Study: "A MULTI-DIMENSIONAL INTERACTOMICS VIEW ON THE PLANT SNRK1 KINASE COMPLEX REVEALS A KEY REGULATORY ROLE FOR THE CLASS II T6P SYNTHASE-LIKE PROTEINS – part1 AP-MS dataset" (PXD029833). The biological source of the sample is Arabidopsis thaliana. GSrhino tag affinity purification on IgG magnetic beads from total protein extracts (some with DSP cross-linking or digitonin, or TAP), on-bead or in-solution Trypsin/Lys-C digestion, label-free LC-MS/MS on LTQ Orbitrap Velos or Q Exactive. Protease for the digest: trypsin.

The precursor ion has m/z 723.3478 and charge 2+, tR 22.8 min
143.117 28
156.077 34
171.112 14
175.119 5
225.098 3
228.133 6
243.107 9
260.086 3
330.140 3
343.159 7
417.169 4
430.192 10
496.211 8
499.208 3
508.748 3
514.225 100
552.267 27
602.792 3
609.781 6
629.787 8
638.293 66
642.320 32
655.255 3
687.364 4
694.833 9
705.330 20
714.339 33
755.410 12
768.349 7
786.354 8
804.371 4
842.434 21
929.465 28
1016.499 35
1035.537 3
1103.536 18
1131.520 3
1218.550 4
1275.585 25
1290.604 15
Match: GLGDSSSSLKPSSSH
Confidence: 99%
Chemical formula: C58H96N18O25; Calculated monoisotopic mass: 1444.6794 Da; Mass error: +1.1 ppm; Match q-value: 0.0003; Source protein: Probable alpha,alpha-trehalose-phosphate synthase [UDP-forming] 8 (TPS8, Q0WUI9); Taxon: Arabidopsis thaliana; Termini: one end was not made by the enzyme
Peak identities:
143.117 28 a2
156.077 34 y1
171.112 14 b2
175.119 5 unassigned
225.098 3 y2-H2O
228.133 6 b3
243.107 9 y2
260.086 3 int. GDS
330.140 3 y3
343.159 7 b4
417.169 4 y4
430.192 10 b5
496.211 8 y5-H2O
499.208 3 b6-H2O
508.748 3 y10++
514.225 100 y5
552.267 27 y11++
602.792 3 unassigned
609.781 6 y12++
629.787 8 y13-NH3++
638.293 66 y13++
642.320 32 y6
655.255 3 unassigned
687.364 4 unassigned
694.833 9 y14++
705.330 20 unassigned
714.339 33 parent-H2O++
755.410 12 y7
768.349 7 unassigned
786.354 8 b9-H2O
804.371 4 b9
842.434 21 y8
929.465 28 y9
1016.499 35 y10
1035.537 3 unassigned
1103.536 18 y11
1131.520 3 unassigned
1218.550 4 y12
1275.585 25 y13
1290.604 15 b14